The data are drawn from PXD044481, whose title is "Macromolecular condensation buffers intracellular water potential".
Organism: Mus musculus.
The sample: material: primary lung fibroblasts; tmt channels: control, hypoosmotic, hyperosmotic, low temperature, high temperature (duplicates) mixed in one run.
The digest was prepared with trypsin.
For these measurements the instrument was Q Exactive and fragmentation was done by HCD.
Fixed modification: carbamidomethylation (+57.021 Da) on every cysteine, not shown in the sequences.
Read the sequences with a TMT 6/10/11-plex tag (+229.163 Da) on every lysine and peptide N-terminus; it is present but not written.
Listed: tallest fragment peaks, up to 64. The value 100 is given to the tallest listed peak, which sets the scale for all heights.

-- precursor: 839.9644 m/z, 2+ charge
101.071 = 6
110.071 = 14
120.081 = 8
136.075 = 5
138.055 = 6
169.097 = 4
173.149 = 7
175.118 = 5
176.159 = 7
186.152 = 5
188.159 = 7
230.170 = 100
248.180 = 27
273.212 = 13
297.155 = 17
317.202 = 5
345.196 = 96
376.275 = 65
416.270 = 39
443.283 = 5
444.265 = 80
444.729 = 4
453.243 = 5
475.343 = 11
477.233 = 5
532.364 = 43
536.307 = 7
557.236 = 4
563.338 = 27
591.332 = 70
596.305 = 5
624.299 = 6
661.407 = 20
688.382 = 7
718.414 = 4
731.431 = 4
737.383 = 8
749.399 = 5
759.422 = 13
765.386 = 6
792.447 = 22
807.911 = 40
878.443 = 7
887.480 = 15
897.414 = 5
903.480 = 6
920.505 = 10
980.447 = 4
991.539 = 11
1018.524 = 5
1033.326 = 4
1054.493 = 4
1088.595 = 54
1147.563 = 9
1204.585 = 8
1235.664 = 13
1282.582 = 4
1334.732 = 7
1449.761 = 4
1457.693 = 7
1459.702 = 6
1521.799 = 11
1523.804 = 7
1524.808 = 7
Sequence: DVFPAQMEGVK
Estimated confidence: near certain, 99%
Calculated mass: 1677.9166 Da | Error: -1.4 ppm | Intensity explained: 75% | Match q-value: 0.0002 | Species: Mus musculus | Measured neutral mass: 1677.914 Da | Order not shown by the fragments: none
Labelled peaks:
101.071 = 6 <Imm-Q>
110.071 = 14 <?>
120.081 = 8 <Imm-F>
136.075 = 5 <?>
138.055 = 6 <?>
169.097 = 4 <int PA>
173.149 = 7 <?>
175.118 = 5 <?>
176.159 = 7 <?>
186.152 = 5 <?>
188.159 = 7 <?>
230.170 = 100 <tag ion>
248.180 = 27 <?>
273.212 = 13 <?>
297.155 = 17 <int PAQ>
317.202 = 5 <a1>
345.196 = 96 <b1>
376.275 = 65 <y1>
416.270 = 39 <a2>
443.283 = 5 <?>
444.265 = 80 <b2>
444.729 = 4 <?>
453.243 = 5 <?>
475.343 = 11 <y2>
477.233 = 5 <?>
532.364 = 43 <y3>
536.307 = 7 <?>
557.236 = 4 <int PAQME>
563.338 = 27 <a3>
591.332 = 70 <b3>
596.305 = 5 <?>
624.299 = 6 <?>
661.407 = 20 <y4>
688.382 = 7 <b4>
718.414 = 4 <?>
731.431 = 4 <a5>
737.383 = 8 <?>
749.399 = 5 <?>
759.422 = 13 <b5>
765.386 = 6 <?>
792.447 = 22 <y5>
807.911 = 40 <?>
878.443 = 7 <?>
887.480 = 15 <b6>
897.414 = 5 <?>
903.480 = 6 <y6-NH3>
920.505 = 10 <y6>
980.447 = 4 <?>
991.539 = 11 <y7>
1018.524 = 5 <b7>
1033.326 = 4 <?>
1054.493 = 4 <?>
1088.595 = 54 <y8>
1147.563 = 9 <b8>
1204.585 = 8 <b9>
1235.664 = 13 <y9>
1282.582 = 4 <?>
1334.732 = 7 <y10>
1449.761 = 4 <?>
1457.693 = 7 <?>
1459.702 = 6 <?>
1521.799 = 11 <?>
1523.804 = 7 <?>
1524.808 = 7 <?>